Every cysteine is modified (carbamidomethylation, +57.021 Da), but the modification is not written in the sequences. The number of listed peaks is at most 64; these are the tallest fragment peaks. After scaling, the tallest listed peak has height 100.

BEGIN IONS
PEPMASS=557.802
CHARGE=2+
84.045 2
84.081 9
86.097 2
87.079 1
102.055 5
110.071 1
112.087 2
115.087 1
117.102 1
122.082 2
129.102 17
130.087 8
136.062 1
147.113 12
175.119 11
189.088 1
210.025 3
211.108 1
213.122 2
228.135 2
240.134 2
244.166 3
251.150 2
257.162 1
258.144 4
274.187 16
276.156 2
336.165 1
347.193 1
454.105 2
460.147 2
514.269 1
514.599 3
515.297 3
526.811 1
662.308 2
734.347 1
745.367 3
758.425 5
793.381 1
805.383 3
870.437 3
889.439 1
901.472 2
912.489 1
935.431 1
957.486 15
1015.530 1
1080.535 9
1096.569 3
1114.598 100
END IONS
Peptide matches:
- VQESRPGSVR (firm, 99%)
PTMs: none | Formula: C45H79N17O16 | Explained intensity: 54% | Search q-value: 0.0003 | Order not fixed by the main ion series: S4-R5, P6-S8
Annotation: immonium E-H2O at 84.045; immonium E at 102.055; immonium R-NH3 at 112.087; y1+ at 175.119; b2-NH3+ at 211.108; b2+ at 228.135; y2-NH3+ at 257.162; y2+ at 274.187; y5+ at 515.297; y7+ at 758.425; y8-NH3+ at 870.437; y9+ at 1015.530; parent+ at 1114.598

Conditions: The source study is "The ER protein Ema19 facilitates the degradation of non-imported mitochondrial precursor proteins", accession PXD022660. Species in the dataset: Chlamydomonas reinhardtii and Saccharomyces cerevisiae. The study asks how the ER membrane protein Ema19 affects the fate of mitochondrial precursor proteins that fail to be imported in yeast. Conditions of this sample: material: cell lysate; medium: full medium with 2% glucose; extract: GFP-Trap co-immunoprecipitation, on-bead tryptic digest. Digestion: trypsin. Analysis was carried out on Q Exactive HF. Where isotope peaks gave a fragment's charge, it was converted to its singly charged m/z.